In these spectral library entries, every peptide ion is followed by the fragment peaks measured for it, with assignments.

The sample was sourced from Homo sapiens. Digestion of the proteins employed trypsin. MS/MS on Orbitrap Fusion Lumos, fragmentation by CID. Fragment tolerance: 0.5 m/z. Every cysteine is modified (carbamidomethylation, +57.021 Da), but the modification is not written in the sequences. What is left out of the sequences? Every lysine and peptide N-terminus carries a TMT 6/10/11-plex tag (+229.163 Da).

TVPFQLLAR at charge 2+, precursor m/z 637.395
(229.12;21) <y2-NH3>
(230.18;97)
(248.13;25)
(264.15;48)
(287.15;59)
(303.27;55) <a1>
(313.14;48)
(331.21;271) <b1>
(337.71;26)
(342.25;27) <y3-NH3>
(346.28;29)
(358.34;24)
(373.13;36)
(386.26;39)
(402.00;265)
(412.31;65) <b2-H2O>
(422.93;20)
(429.69;24)
(430.30;336) <b2>
(431.21;20) <b2 M+1>
(451.64;26)
(456.37;29)
(458.32;102)
(472.25;29)
(568.24;52)
(568.93;58)
(583.38;26) <y5-NH3>
(586.53;24)
(587.13;35)
(615.46;209)
(616.30;47)
(619.60;45)
(628.46;316) <precursor-H2O++>
(643.36;24)
(674.39;61) <b4>
(685.29;61)
(690.44;29)
(700.27;26)
(741.72;63)
(747.29;22)
(774.38;22)
(789.38;57)
(790.38;34)
(802.42;184) <b5>
(803.38;34) <b5 M+1>
(818.46;22)
(823.10;109)
(827.60;20) <y7-NH3>
(844.65;999) <y7>
(877.18;31)
(879.83;48)
(902.57;36)
(915.67;194) <b6>
(943.75;251) <y8>
(1028.66;100) <b7>
(1044.73;117)
(1045.69;21)
(1099.88;166) <b8>
(1115.61;75)
(1116.64;253)
(1117.60;158)
(1118.65;126)
(1119.61;102)
(1120.52;30)
Estimated confidence: almost certain, 99%

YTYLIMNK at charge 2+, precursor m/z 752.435
(230.21;321)
(301.23;118)
(365.28;102) <a1>
(376.30;262) <y1>
(393.23;235) <b1>
(414.31;210)
(460.31;81)
(490.31;255) <y2>
(494.28;252) <b2>
(504.31;80)
(527.35;286)
(598.38;295)
(605.42;196)
(621.32;769) <y3>
(622.26;130) <y3 M+1>
(629.38;90) <a3>
(639.42;74) <b3-H2O>
(657.30;432) <b3>
(658.30;72) <b3 M+1>
(667.36;100)
(670.76;176)
(673.47;110)
(674.20;65)
(675.04;99)
(685.47;201)
(704.36;83)
(706.56;566)
(708.36;66)
(720.40;155)
(722.48;844)
(724.38;244)
(730.39;510)
(734.45;595) <y4>
(735.58;135) <y4 M+1>
(736.83;79)
(741.52;94)
(743.68;999) <precursor-H2O++>
(770.53;611) <b4>
(780.42;114)
(798.80;106)
(819.50;129)
(847.56;395) <y5>
(883.53;621) <b5>
(884.61;116) <b5 M+1>
(899.61;128)
(906.53;264)
(977.74;383)
(1010.60;282) <y6>
(1014.61;229) <b6>
(1044.79;73)
(1090.72;256)
(1111.65;516) <y7>
(1112.63;125) <y7 M+1>
(1128.51;141) <b7>
(1129.46;117) <b7 M+1>
(1146.59;115)
(1203.70;87)
(1274.70;238)
(1345.74;207)
(1346.73;413)
(1347.74;264)
(1348.74;214)
(1349.72;597)
(1350.86;180)
Estimated confidence: almost certain, 99%

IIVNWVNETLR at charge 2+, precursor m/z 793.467
(230.13;123)
(315.25;264) <a1>
(343.18;567) <b1>
(376.18;99)
(389.06;88) <y3>
(456.41;374) <b2>
(477.88;91)
(555.37;341) <b3>
(615.27;90) <y5-NH3>
(632.16;146) <y5>
(669.48;339) <b4>
(670.81;89)
(691.89;101)
(693.25;96)
(694.70;88)
(698.23;105)
(716.77;90)
(720.22;122)
(722.97;111)
(726.61;153)
(731.50;144) <y6>
(745.43;265)
(755.04;118)
(757.39;97)
(758.59;82)
(761.07;141)
(761.88;218)
(762.75;180)
(766.34;127)
(767.42;195)
(769.04;87)
(769.70;94)
(771.16;266)
(772.28;208)
(773.36;195)
(775.19;235)
(776.02;384)
(778.80;171)
(781.18;94)
(783.74;143)
(784.89;819) <precursor-H2O++>
(824.42;81)
(827.21;81)
(855.63;254) <b5>
(917.46;252) <y7>
(954.70;224) <b6>
(955.50;83) <b6 M+1>
(1031.58;577) <y8>
(1032.61;135) <y8 M+1>
(1068.52;106) <b7>
(1130.69;697) <y9>
(1197.76;260) <b8>
(1243.63;999) <y10>
(1244.72;332) <y10 M+1>
(1285.73;88)
(1298.75;95) <b9>
(1356.68;203)
(1394.01;90)
(1411.68;137) <b10>
(1427.71;265)
(1428.81;341)
(1429.76;393)
(1430.77;250)
(1431.80;185)
Estimated confidence: almost certain, 99%

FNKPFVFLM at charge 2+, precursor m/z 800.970
(349.23;11) <a1>
(377.25;16) <b1>
(410.68;17)
(424.78;52)
(463.15;11)
(491.24;24) <b2>
(532.83;81)
(546.84;184) <b5++>
(582.43;132)
(595.76;18)
(596.42;543) <b6++>
(604.37;11)
(647.76;15)
(656.01;155)
(669.17;19)
(669.96;999) <b7++>
(704.35;11)
(712.51;118)
(717.92;12)
(721.97;13)
(725.92;21)
(726.56;743) <b8++>
(727.83;13)
(735.46;57) <y6-H2O>
(753.37;41) <y6>
(769.00;12)
(779.24;12)
(785.64;15)
(792.13;52) <precursor-H2O++>
(848.54;62) <b3>
(849.59;12) <b3 M+1>
(1092.66;13)
(1110.73;18)
(1191.72;40) <b6>
(1224.78;31) <y8>
(1338.87;17)
(1371.75;18)
(1442.84;21)
(1443.88;39)
(1444.81;15)
(1445.83;42)
(1446.87;20)
Estimated confidence: almost certain, 99%

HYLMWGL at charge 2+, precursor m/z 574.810
(189.15;20)
(227.05;19)
(244.15;43)
(290.14;18)
(318.19;47)
(322.24;30)
(338.68;35)
(358.17;132) <y3-NH3>
(367.32;49) <b1>
(373.78;22)
(375.21;238) <y3>
(376.22;27) <y3 M+1>
(387.70;142) <b4++>
(424.21;11)
(438.92;15)
(450.83;34)
(458.78;59)
(466.72;291)
(467.53;17)
(480.75;623) <b5++>
(481.51;61)
(482.45;12)
(488.22;14)
(495.41;16)
(497.18;10)
(501.40;12)
(506.19;93) <y4>
(507.34;17) <y4 M+1>
(509.27;999) <b6++>
(510.00;59)
(510.79;12)
(518.29;38)
(523.97;48)
(530.24;37) <b2>
(539.22;35)
(542.70;12)
(547.33;12)
(551.78;43)
(553.46;92)
(555.00;18)
(556.84;13)
(558.80;32)
(560.18;29)
(563.38;15)
(565.81;106) <precursor-H2O++>
(566.50;12)
(568.66;15)
(619.27;11)
(643.35;246) <b3>
(644.34;12) <b3 M+1>
(673.38;15)
(676.75;35)
(711.30;10)
(733.22;27)
(746.60;16)
(773.60;32)
(774.52;929) <b4>
(782.44;19)
(783.54;10)
(876.51;15)
(888.45;18)
(960.54;68) <b5>
(1017.66;20) <b6>
(1046.74;13)
Estimated confidence: almost certain, 99%